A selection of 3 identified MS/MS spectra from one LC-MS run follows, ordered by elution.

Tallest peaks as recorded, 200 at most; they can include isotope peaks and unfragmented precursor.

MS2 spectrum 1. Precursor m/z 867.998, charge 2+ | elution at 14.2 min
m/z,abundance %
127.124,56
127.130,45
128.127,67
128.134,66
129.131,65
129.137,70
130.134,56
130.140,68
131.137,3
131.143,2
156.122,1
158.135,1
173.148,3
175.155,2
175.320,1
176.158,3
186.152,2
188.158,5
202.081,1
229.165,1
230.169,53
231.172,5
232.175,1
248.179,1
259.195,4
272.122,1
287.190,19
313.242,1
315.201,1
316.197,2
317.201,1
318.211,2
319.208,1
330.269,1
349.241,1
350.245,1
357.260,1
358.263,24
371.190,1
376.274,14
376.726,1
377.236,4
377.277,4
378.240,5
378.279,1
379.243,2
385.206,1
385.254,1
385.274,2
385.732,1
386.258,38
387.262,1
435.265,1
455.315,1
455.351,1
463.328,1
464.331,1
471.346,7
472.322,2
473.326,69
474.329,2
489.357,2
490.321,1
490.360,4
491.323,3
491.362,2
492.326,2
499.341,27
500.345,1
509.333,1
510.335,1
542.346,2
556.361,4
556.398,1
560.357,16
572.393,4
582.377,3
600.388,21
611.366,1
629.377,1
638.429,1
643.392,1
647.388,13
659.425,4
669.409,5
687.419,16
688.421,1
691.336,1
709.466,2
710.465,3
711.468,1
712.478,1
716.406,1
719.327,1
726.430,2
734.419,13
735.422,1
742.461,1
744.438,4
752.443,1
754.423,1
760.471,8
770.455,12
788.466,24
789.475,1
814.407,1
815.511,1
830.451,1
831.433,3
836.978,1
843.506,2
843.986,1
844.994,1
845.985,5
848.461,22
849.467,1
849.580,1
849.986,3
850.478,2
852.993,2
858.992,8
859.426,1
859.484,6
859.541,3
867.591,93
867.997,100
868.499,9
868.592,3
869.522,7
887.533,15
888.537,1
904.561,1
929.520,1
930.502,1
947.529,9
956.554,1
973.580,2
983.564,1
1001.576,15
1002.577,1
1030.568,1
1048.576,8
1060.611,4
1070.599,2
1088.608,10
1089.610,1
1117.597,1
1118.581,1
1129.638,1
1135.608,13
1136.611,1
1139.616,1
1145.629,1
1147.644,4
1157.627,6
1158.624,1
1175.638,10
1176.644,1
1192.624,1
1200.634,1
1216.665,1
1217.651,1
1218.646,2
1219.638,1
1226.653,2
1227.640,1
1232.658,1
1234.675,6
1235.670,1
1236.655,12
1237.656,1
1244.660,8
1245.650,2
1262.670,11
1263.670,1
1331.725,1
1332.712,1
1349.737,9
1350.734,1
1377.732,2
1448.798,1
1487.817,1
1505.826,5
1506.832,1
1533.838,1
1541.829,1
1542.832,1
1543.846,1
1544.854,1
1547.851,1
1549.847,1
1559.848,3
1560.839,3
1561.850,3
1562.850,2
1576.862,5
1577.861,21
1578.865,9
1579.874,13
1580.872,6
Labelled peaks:
ion	m/z
tag reporter	127.124
tag reporter	127.130
tag reporter	128.127
tag reporter	128.134
tag reporter	129.131
tag reporter	129.137
tag reporter	130.134
tag reporter	130.140
tag reporter	131.137
tag reporter	131.143
NS internal	202.081
intact tag	230.169
intact tag isotope	231.172
intact tag 2nd isotope	232.175
a1	259.195
SSP internal	272.122
b1	287.190
a2	358.263
y1	376.274
y1 isotope	377.277
y1 2nd isotope	378.279
b2	386.258
b2 isotope	387.262
y2-H2O	455.315
a3	471.346
y2	473.326
y2 isotope	474.329
b3	499.341
b3 isotope	500.345
y3-H2O	542.346
y3	560.357
a4	572.393
b4-H2O	582.377
b4	600.388
y4-H2O	629.377
y4	647.388
a5	659.425
b5-H2O	669.409
b5	687.419
b5 isotope	688.421
y5-H2O	716.406
y5	734.419
y5 isotope	735.422
a6	760.471
b6-H2O	770.455
b6	788.466
b6 isotope	789.475
y6-H2O	830.451
y6-NH3	831.433
y6	848.461
y6 isotope	849.467
precursor-H2O++	858.992
a7	859.541
precursor++	867.997
precursor++ isotope	868.499
b7	887.533
b7 isotope	888.537
y7-H2O	929.520
y7-NH3	930.502
y7	947.529
a8	973.580
b8-H2O	983.564
b8	1001.576
b8 isotope	1002.577
y8-H2O	1030.568
y8	1048.576
a9	1060.611
b9-H2O	1070.599
b9	1088.608
b9 isotope	1089.610
y9-H2O	1117.597
y9-NH3	1118.581
y9	1135.608
y9 isotope	1136.611
a10	1147.644
b10-H2O	1157.627
b10-H2O isotope	1158.624
b10	1175.638
b10 isotope	1176.644
y10-H2O	1218.646
a11	1234.675
a11 isotope	1235.670
y10	1236.655
y10 isotope	1237.656
b11-H2O	1244.660
b11	1262.670
b11 isotope	1263.670
y11-H2O	1331.725
y11-NH3	1332.712
y11	1349.737
y11 isotope	1350.734
y12	1448.798
ID: [TMT6plex]-GVLTSTVNSSSPK[TMT6plex]
How sure: 99%
Calculated monoisotopic mass: 1733.9929 Da
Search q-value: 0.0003
Order not shown by the fragments: none

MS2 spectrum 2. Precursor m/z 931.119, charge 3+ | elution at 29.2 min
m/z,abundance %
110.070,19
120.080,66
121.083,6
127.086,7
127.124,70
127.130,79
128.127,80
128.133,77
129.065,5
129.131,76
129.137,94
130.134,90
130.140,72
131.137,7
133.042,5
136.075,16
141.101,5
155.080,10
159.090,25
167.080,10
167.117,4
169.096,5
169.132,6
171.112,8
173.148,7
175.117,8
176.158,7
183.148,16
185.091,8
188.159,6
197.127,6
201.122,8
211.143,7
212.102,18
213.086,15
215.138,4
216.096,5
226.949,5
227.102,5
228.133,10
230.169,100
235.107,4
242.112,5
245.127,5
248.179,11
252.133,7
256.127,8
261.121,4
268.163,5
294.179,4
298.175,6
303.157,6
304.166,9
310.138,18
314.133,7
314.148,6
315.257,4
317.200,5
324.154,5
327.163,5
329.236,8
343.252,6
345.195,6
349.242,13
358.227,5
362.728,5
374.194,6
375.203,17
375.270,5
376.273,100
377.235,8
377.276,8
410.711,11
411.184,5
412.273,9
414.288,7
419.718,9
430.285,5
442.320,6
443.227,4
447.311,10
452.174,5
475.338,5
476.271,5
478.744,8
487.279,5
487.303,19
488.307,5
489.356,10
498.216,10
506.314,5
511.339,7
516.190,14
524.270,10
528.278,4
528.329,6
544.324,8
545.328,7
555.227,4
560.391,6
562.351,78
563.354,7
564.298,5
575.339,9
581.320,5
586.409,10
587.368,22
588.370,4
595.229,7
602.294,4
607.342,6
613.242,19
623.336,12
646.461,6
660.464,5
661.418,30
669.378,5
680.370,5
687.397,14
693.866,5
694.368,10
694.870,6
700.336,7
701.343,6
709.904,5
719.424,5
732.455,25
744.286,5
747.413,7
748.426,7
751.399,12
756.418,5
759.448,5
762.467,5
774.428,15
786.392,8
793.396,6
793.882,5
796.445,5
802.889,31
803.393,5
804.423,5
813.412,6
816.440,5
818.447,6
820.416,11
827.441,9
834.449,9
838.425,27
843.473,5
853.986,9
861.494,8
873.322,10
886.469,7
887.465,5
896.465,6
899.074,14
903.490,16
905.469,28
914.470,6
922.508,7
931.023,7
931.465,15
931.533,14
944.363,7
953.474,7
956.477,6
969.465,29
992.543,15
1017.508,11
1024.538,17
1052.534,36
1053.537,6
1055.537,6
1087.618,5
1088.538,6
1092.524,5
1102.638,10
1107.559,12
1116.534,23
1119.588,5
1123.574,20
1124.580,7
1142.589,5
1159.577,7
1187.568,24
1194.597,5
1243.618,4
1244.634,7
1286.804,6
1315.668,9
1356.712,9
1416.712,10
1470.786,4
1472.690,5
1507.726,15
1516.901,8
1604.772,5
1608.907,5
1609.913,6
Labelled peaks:
ion	m/z
Imm-F	120.080
Imm-F isotope	121.083
tag reporter	127.124
tag reporter	127.130
tag reporter	128.127
tag reporter	128.133
tag reporter	129.131
tag reporter	129.137
tag reporter	130.134
tag reporter	130.140
tag reporter	131.137
Imm-W	159.090
intact tag	230.169
PPD internal	310.138
PDT internal	314.133
a1	349.242
y1	376.273
b1	377.235
y1 isotope	377.276
PPDT internal	411.184
PPDTS internal	498.216
PDTSD internal	516.190
b2	524.270
y2	562.351
y2 isotope	563.354
PPDTSD internal	613.242
b3	623.336
y3	661.418
b4-CH4SO	687.397
y4	732.455
b4	751.399
b5-CH4SO	774.428
y12-H2O++	793.882
y12++	802.889
y12++ isotope	803.393
b5-H2O	820.416
b5	838.425
y5	861.494
b6-CH4SO	905.469
b6	969.465
y6	992.543
b7-CH4SO	1052.534
b7-CH4SO isotope	1053.537
a7	1088.538
y7	1107.559
b7	1116.534
b8-CH4SO	1123.574
b8-CH4SO isotope	1124.580
a8	1159.577
b8	1187.568
y8	1194.597
y11	1507.726
y12	1604.772
ID: [TMT6plex]-FM[Oxidation]VQSMFAPPDTSDMEAVWK[TMT6plex]
How sure: 99%
Calculated monoisotopic mass: 2790.3473 Da
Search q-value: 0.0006
Order not shown by the fragments: P10-T12

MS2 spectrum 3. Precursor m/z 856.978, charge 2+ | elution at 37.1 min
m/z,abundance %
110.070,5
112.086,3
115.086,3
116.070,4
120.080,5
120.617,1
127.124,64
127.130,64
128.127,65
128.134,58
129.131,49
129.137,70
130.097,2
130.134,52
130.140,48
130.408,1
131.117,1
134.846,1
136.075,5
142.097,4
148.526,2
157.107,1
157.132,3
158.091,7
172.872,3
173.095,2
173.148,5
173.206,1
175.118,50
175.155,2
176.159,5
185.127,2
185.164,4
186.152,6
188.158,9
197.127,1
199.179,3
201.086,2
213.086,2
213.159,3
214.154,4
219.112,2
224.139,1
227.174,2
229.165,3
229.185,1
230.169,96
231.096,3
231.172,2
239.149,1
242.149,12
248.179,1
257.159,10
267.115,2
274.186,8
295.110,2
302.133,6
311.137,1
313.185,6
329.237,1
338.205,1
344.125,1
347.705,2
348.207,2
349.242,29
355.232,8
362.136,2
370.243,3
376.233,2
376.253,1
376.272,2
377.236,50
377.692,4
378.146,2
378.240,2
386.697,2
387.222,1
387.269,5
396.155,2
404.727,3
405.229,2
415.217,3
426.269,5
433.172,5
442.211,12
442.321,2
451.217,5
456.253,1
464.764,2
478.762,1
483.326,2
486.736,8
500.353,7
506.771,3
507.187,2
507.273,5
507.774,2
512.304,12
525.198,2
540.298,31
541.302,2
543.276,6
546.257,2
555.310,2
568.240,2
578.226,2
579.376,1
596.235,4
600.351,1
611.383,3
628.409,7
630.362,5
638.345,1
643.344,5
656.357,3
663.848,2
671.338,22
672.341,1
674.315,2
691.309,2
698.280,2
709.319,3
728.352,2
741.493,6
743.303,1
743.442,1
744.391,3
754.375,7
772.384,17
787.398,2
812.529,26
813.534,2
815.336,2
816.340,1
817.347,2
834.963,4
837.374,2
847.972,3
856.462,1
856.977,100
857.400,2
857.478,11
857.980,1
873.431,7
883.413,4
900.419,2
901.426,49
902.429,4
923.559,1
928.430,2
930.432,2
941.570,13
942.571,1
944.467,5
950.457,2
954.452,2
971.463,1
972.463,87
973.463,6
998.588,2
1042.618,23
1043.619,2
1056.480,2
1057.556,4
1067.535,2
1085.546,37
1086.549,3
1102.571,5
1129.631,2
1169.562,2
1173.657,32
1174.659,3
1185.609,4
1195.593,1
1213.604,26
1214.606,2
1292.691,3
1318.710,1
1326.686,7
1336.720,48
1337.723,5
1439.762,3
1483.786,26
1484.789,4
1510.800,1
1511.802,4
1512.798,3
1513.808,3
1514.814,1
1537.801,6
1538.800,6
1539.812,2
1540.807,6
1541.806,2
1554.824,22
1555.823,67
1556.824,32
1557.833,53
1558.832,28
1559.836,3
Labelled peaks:
ion	m/z
Imm-R-NH3	112.086
Imm-F	120.080
tag reporter	127.124
tag reporter	127.130
tag reporter	128.127
tag reporter	128.134
tag reporter	129.131
tag reporter	129.137
tag reporter	130.134
tag reporter	130.140
Imm-Y	136.075
y1-H2O	157.107
AI-CO internal	157.132
y1-NH3	158.091
y1	175.118
AI internal	185.127
IV-CO internal	185.164
LI-CO internal	199.179
EA internal	201.086
TE-H2O internal	213.086
IV internal	213.159
IQ-CO internal	214.154
LI internal	227.174
intact tag	230.169
TE internal	231.096
intact tag isotope	231.172
IQ internal	242.149
y2-NH3	257.159
YM-CO internal	267.115
y2	274.186
YM internal	295.110
TEA internal	302.133
AIQ internal	313.185
MTE-H2O internal	344.125
a1	349.242
IQL internal	355.232
MTE internal	362.136
y3-NH3	370.243
b1	377.236
YMT-H2O internal	378.146
b1 isotope	378.240
y3	387.269
YMT internal	396.155
TEAI internal	415.217
AIQL internal	426.269
MTEA internal	433.172
y4-NH3	483.326
y4	500.353
a2	512.304
YMTE internal	525.198
b2	540.298
b2 isotope	541.302
y5-NH3	611.383
y5	628.409
a3	643.344
b3	671.338
b3 isotope	672.341
y6	741.493
a4	744.391
b4-H2O	754.375
b4	772.384
y7	812.529
y7 isotope	813.534
precursor-H2O++	847.972
precursor++	856.977
precursor++ isotope	857.478
precursor++ 2nd isotope	857.980
a5	873.431
b5-H2O	883.413
b5	901.426
b5 isotope	902.429
y8-H2O	923.559
y8	941.570
y8 isotope	942.571
a6	944.467
b6-H2O	954.452
b6	972.463
b6 isotope	973.463
y9	1042.618
y9 isotope	1043.619
a7	1057.556
b7-H2O	1067.535
b7	1085.546
b7 isotope	1086.549
y10	1173.657
y10 isotope	1174.659
a8	1185.609
b8-H2O	1195.593
b8	1213.604
b8 isotope	1214.606
y11-H2O	1318.710
b9	1326.686
y11	1336.720
y11 isotope	1337.723
b10	1439.762
ID: [TMT6plex]-FYMTEAIQLIVR
How sure: 99%
Calculated monoisotopic mass: 1711.9534 Da
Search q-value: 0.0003
Order not shown by the fragments: none

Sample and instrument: The peptides come from proteins digested with trypsin. Acquired with HCD fragmentation.